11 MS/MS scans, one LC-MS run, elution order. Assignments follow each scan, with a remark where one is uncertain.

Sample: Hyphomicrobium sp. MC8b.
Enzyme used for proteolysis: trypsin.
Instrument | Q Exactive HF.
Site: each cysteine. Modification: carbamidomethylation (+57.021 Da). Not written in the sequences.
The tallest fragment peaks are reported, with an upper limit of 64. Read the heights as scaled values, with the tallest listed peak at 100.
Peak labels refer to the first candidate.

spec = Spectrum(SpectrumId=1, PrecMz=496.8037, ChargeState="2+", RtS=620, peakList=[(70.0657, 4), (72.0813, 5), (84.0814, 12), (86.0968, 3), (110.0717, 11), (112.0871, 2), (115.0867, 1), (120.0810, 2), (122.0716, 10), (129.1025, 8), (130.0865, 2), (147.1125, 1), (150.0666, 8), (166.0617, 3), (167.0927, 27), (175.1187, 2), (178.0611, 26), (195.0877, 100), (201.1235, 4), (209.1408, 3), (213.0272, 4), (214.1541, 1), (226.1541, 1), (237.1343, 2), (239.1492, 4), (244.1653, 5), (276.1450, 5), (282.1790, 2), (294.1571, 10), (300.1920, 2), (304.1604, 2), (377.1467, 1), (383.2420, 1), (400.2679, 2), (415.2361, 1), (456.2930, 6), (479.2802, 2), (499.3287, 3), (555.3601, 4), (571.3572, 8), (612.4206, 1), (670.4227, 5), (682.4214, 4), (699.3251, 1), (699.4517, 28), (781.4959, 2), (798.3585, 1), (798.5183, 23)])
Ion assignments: 147.1125 (y1), 244.1653 (y2), 400.2679 (y3), 499.3287 (y4), 612.4206 (y5), 699.4517 (y6), 798.5183 (y7), 195.0877 (b2), 294.1571 (b3), 129.1025 (y1-H2O), 130.0865 (y1-NH3), 226.1541 (y2-H2O), 383.2420 (y3-NH3), 682.4214 (y6-NH3), 781.4959 (y7-NH3), 276.1450 (b3-H2O), 415.2361 (b8-NH3++), 167.0927 (a2), 201.1235 (int SL), 209.1408 (int HV-CO), 237.1343 (int HV), 282.1790 (int VSL-H2O), 300.1920 (int VSL), 456.2930 (int SLVR), 70.0657 (imm. P), 72.0813 (imm. V), 84.0814 (imm. K-NH3), 86.0968 (imm. L/I), 110.0717 (imm. H), 112.0871 (imm. R-NH3)
Potential peptides: {"GHVSLVRPK": "99%"}
Protein: NADH:flavin oxidoreductase/NADH oxidase N-terminal domain-containing protein (SAMN04488557_0751, A0A1I7MYB3)

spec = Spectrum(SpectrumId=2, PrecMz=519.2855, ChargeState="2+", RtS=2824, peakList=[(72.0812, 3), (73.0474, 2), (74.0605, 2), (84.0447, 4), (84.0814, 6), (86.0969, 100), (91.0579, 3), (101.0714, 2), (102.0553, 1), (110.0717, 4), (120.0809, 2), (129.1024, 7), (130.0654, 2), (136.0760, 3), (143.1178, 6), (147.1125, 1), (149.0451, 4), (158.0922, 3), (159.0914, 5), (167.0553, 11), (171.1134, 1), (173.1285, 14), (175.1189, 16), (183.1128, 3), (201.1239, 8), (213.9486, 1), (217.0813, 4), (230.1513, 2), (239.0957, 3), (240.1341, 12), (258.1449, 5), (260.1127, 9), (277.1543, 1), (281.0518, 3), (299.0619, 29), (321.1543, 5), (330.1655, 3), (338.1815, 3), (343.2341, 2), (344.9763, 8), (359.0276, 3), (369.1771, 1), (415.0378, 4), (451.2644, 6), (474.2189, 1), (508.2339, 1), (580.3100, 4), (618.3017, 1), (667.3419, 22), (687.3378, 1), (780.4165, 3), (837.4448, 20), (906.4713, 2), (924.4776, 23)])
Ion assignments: no ion series assigned
Potential peptides: not identified

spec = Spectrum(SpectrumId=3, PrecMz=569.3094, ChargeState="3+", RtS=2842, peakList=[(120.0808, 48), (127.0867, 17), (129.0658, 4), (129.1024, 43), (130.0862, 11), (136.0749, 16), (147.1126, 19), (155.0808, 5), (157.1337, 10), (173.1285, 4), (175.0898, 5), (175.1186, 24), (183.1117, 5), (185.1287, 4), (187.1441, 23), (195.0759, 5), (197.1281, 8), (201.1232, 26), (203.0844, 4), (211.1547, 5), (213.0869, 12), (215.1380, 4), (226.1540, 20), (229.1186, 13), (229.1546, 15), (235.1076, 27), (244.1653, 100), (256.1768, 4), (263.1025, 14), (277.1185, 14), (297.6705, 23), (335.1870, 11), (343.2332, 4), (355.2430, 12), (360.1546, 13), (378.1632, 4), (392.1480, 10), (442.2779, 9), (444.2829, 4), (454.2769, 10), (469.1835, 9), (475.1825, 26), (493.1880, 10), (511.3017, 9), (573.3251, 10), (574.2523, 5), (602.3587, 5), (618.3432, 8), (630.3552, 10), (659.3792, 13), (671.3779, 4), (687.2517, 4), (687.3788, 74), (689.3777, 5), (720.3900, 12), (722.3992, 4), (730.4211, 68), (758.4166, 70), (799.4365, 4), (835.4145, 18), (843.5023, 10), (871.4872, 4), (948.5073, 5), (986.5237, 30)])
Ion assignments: 147.1126 (y1), 244.1653 (y2), 343.2332 (y3), 444.2829 (y4), 573.3251 (y5), 720.3900 (y6), 835.4145 (y7), 948.5073 (y8), 256.1768 (b2), 355.2430 (b3), 442.2779 (b4), 630.3552 (b6), 687.3788 (b7), 758.4166 (b8), 871.4872 (b9), 986.5237 (b10), 129.1024 (y1-H2O), 130.0862 (y1-NH3), 226.1540 (y2-H2O), 120.0808 (b2-NH3++), 511.3017 (b5-H2O), 335.1870 (b7-H2O++), 602.3587 (a6), 659.3792 (a7), 730.4211 (a8), 843.5023 (a9), 129.0658 (int GA), 157.1337 (int AL-CO), 173.1285 (int TV-CO), 183.1117 (int TV-H2O), 185.1287 (int AL), 197.1281 (int VP), 201.1232 (int TV), 229.1186 (int LD), 235.1076 (int DF-CO), 263.1025 (int DF), 277.1185 (int FT(fo)), 360.1546 (int FT(fo)T-H2O), 378.1632 (int FT(fo)T), 392.1480 (int DFT(fo))
Potential peptides: {"RVVSSTGALDFT(fo)TVPK": "80%", "RVVSSTGALDFTT(fo)VPK": "10%"}
Protein: Dihydrolipoyl dehydrogenase (SAMN04488557_3216, A0A1I7NS93)

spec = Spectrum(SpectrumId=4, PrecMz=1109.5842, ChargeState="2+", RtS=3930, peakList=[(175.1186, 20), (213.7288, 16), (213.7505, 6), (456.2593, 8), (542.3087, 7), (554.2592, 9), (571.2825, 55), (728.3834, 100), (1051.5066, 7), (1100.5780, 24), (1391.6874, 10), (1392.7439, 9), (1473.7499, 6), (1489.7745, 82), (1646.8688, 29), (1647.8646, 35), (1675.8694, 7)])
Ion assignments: 175.1186 (y1), 542.3087 (y5), 728.3834 (y6), 1051.5066 (y9), 1646.8688 (y15), 456.2593 (b4), 571.2825 (b5), 1489.7745 (b14), 1675.8694 (b15), 554.2592 (b5-NH3), 1647.8646 (a15)
Potential peptides: {"RIGEDAIAVLQAHDWPGNVR with an M+1 precursor": "90%"}

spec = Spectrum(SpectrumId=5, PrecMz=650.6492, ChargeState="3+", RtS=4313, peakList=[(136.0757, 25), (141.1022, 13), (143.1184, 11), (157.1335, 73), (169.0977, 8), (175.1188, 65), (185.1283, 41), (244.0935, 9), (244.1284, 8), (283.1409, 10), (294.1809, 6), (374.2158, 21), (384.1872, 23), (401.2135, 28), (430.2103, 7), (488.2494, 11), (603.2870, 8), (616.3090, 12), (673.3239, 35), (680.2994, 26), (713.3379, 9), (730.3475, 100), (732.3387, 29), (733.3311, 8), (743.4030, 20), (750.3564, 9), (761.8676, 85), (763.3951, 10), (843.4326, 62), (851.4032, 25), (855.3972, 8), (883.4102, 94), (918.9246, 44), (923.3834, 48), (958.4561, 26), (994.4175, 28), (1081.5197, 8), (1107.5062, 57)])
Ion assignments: no ion series assigned
Potential peptides: unknown

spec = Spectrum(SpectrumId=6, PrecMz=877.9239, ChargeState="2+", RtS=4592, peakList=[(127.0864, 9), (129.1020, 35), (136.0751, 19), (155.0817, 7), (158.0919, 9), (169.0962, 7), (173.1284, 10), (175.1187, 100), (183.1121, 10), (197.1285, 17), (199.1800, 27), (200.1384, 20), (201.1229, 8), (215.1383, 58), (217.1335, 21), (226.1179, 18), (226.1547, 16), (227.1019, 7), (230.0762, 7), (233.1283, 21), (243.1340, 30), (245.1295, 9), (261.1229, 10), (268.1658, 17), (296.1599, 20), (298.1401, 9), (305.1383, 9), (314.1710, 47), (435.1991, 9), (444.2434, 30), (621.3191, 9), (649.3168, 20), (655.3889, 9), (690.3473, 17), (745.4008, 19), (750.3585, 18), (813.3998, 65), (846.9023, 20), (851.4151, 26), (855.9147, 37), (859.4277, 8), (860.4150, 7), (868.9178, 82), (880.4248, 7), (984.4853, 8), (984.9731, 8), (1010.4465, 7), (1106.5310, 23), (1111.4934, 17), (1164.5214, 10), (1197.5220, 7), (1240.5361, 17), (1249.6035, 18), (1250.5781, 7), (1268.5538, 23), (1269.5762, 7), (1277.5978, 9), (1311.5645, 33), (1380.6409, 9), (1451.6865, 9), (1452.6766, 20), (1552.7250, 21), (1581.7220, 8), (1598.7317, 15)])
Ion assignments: 175.1187 (y1), 745.4008 (y7), 1106.5310 (y10), 813.3998 (y15++), 243.1340 (b2), 314.1710 (b3), 649.3168 (b6), 750.3585 (b7), 1010.4465 (b9), 1164.5214 (b11), 1277.5978 (b12), 158.0919 (y1-NH3), 1240.5361 (y11-NH3), 1311.5645 (y12-NH3), 296.1599 (b3-H2O), 215.1383 (a2), 621.3191 (a6), 1249.6035 (a12), 868.9178 (p-H2O++), 127.0864 (int PG-CO), 155.0817 (int PG), 245.1295 (int LM), 268.1658 (int PGL)
Potential peptides: {"EIAIAETEMPGLMATR and a sodium ion in place of a proton (+21.982 Da), position not fixed by the fragments": "90%"}
Protein: Adenosylhomocysteinase (ahcY, A0A1I7MV39)

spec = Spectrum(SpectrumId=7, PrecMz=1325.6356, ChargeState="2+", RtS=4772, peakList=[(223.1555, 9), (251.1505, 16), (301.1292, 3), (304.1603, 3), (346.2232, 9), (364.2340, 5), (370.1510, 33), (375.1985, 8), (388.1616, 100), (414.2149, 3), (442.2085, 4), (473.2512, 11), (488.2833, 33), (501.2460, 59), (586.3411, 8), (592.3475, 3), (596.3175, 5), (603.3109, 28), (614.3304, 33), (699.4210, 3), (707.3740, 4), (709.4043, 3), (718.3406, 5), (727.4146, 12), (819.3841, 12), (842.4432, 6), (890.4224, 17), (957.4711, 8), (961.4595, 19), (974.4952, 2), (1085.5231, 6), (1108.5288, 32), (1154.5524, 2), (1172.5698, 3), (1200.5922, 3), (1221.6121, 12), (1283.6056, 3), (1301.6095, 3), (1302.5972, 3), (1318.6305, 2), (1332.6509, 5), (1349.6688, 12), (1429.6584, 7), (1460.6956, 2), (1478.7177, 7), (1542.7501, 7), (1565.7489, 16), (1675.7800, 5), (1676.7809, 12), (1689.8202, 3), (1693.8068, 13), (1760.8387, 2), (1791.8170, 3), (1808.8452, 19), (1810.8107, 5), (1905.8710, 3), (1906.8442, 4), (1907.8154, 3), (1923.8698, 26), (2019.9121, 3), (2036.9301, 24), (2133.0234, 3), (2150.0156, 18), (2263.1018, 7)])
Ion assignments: 304.1603 (y2), 375.1985 (y3), 488.2833 (y4), 603.3109 (y5), 718.3406 (y6), 819.3841 (y7), 890.4224 (y8), 961.4595 (y9), 1108.5288 (y10), 1221.6121 (y11), 1349.6688 (y12), 1332.6509 (y12-NH3), 388.1616 (a3), 364.2340 (int HLL), 414.2149 (int YHL)
Potential peptides: {"DYHLLLDEQGDQIFAATDDIAER with an M+2 precursor": "99%"}
Protein: Starvation-inducible DNA-binding protein (SAMN04488557_3005, A0A1I7NR74)

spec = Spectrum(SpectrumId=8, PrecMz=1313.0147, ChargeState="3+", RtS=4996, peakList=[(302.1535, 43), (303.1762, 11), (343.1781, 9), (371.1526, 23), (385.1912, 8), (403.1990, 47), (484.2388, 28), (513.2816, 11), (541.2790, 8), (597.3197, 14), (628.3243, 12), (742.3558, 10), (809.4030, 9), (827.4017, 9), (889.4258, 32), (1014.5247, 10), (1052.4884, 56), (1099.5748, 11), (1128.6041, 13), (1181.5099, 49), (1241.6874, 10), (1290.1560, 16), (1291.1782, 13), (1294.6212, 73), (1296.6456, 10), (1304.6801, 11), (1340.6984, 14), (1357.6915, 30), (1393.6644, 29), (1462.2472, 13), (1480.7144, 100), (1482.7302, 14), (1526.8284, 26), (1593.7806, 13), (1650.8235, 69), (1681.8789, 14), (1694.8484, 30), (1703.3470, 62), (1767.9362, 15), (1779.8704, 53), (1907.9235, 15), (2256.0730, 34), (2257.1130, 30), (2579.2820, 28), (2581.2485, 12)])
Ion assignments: 303.1762 (y3), 541.2790 (y5), 628.3243 (y6), 742.3558 (y7), 889.4258 (y8), 1052.4884 (y9), 1181.5099 (y10), 1294.6212 (y11), 1393.6644 (y12), 1480.7144 (y13), 1593.7806 (y14), 1650.8235 (y15), 1779.8704 (y16), 1907.9235 (y17), 2256.0730 (y20), 2579.2820 (y23), 1290.1560 (y23++), 1340.6984 (y24++), 1703.3470 (y31++), 302.1535 (b3), 403.1990 (b4), 1014.5247 (b10), 1357.6915 (b13), 1767.9362 (b17), 1694.8484 (y31-NH3++), 385.1912 (b4-H2O), 513.2816 (b5-H2O), 371.1526 (int PSGE), 484.2388 (int PSGEI), 597.3197 (int PSGEII)
Potential peptides: {"GLMTKPSGEIIETPIISNFKEGLSVLEYFNSTHGAR with an M+1 precursor": "99%"}

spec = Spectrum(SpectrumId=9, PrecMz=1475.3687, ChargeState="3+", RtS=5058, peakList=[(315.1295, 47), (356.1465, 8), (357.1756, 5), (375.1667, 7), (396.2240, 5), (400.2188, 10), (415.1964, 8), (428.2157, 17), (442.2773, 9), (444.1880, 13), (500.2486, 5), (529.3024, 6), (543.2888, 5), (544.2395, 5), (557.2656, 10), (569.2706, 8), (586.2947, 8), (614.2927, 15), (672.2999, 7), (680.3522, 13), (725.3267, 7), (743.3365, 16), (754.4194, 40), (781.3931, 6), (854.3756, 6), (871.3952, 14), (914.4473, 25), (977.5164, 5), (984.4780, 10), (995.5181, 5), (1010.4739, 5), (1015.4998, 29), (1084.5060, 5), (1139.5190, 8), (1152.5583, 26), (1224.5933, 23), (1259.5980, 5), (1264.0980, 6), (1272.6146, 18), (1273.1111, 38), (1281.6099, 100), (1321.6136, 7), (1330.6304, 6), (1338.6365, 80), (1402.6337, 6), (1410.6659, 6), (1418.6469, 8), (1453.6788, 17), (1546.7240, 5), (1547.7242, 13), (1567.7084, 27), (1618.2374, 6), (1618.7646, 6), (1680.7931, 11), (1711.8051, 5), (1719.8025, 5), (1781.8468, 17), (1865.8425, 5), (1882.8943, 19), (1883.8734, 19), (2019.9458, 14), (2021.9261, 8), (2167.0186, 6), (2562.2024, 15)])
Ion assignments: 442.2773 (y4), 529.3024 (y5), 754.4194 (y7), 914.4473 (y8), 1015.4998 (y9), 1152.5583 (y10), 1338.6365 (y11), 1453.6788 (y12), 1567.7084 (y13), 1680.7931 (y14), 1781.8468 (y15), 1882.8943 (y16), 2019.9458 (y17), 1010.4739 (y17++), 2167.0186 (y18), 2562.2024 (y22), 1281.6099 (y22++), 1546.7240 (y27++), 1719.8025 (y31++), 315.1295 (b3), 428.2157 (b4), 614.2927 (b5), 743.3365 (b6), 871.3952 (b7), 984.4780 (b8), 1259.5980 (b11), 1330.6304 (b12), 1321.6136 (y11-NH3), 1865.8425 (y16-NH3), 1139.5190 (y19-NH3++), 1272.6146 (y22-H2O++), 1273.1111 (y22-NH3++), 725.3267 (b6-H2O), 854.3756 (b7-NH3), 400.2188 (a4), 586.2947 (a5), 357.1756 (int QDL), 396.2240 (int PGIQ), 415.1964 (int DLW), 444.1880 (int WEQ), 543.2888 (int PGIQF), 544.2395 (int DLWE), 680.3522 (int PGIQFH)
Potential peptides: {"AQDLWEQIGFAAWASADPGIQFHTTINDWHTCPQSGPIR with an M+2 precursor": "99%"}
Protein: Vitamin B12-dependent ribonucleotide reductase (SAMN04488557_1937, A0A1I7NFM8)

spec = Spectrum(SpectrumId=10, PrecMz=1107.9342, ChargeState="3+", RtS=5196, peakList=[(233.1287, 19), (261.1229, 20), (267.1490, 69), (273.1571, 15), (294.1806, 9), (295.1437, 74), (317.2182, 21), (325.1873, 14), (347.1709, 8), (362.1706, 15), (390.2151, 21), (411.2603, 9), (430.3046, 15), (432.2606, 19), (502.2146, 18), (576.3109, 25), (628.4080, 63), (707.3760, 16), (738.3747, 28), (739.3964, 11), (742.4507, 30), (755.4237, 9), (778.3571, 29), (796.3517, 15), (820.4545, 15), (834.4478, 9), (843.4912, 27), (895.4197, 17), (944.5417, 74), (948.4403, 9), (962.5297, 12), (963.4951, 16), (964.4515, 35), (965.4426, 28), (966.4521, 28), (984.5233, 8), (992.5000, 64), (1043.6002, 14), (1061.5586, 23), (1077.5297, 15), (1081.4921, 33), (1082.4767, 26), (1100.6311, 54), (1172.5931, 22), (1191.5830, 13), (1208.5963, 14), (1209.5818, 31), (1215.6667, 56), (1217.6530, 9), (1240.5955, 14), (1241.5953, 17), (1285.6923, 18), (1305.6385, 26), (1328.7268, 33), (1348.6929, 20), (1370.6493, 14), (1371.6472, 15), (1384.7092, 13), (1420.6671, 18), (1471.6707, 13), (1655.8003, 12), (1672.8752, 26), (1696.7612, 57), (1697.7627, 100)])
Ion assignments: 317.2182 (y3), 430.3046 (y4), 628.4080 (y6), 742.4507 (y7), 843.4912 (y8), 944.5417 (y9), 1043.6002 (y10), 1100.6311 (y11), 1215.6667 (y12), 1328.7268 (y13), 295.1437 (b2), 796.3517 (b7), 895.4197 (b8), 966.4521 (b9), 1208.5963 (b11), 948.4403 (b9-H2O), 267.1490 (a2), 362.1706 (int FVD), 411.2603 (int PTLV)
Potential peptides: {"FFVDTADVAEIKELAATGLLDGVTTNPTLVAK with an M+2 precursor": "90%"}
Protein: Probable transaldolase (tal, N0BBE3)

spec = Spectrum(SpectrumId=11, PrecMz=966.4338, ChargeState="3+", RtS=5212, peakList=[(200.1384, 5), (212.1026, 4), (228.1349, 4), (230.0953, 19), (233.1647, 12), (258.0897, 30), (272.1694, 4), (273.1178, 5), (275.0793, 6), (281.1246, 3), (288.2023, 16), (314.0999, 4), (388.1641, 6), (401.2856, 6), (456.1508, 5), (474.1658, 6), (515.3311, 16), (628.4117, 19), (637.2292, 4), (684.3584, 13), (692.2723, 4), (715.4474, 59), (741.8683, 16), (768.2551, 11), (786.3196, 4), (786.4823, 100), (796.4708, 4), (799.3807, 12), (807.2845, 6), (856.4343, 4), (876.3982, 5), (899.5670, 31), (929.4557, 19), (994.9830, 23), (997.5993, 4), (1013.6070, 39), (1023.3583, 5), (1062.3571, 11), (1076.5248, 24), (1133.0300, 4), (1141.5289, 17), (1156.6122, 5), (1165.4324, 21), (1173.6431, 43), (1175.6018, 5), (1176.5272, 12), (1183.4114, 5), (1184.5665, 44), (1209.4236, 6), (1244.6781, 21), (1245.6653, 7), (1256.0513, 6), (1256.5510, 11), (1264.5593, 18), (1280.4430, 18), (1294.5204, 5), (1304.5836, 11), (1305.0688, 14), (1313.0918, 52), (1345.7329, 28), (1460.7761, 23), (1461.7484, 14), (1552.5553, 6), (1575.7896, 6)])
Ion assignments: 288.2023 (y2), 401.2856 (y3), 515.3311 (y4), 628.4117 (y5), 715.4474 (y6), 786.4823 (y7), 899.5670 (y8), 1013.6070 (y9), 1173.6431 (y10), 1244.6781 (y11), 1345.7329 (y12), 1460.7761 (y13), 799.3807 (y14++), 929.4557 (y16++), 994.9830 (y17++), 1076.5248 (y18++), 1184.5665 (y20++), 1264.5593 (y21++), 1313.0918 (y22++), 273.1178 (b3), 1552.5553 (b13), 1156.6122 (y10-NH3), 1256.0513 (y21-NH3++), 1304.5836 (y22-NH3++), 1023.3583 (b9-NH3), 200.1384 (int NL-CO), 212.1026 (int NP), 228.1349 (int NL), 230.0953 (int PC-CO), 258.0897 (int PC), 275.0793 (int CN), 388.1641 (int CNL), 474.1658 (int PCSE), 637.2292 (int PCSEY), 1256.5510 (y21-NH3++ isotope)
Potential peptides: {"ASNPCSEYMFLDDTACNLASLNLLR and a sodium ion in place of a proton (+21.982 Da), position not fixed by the fragments": "90%"}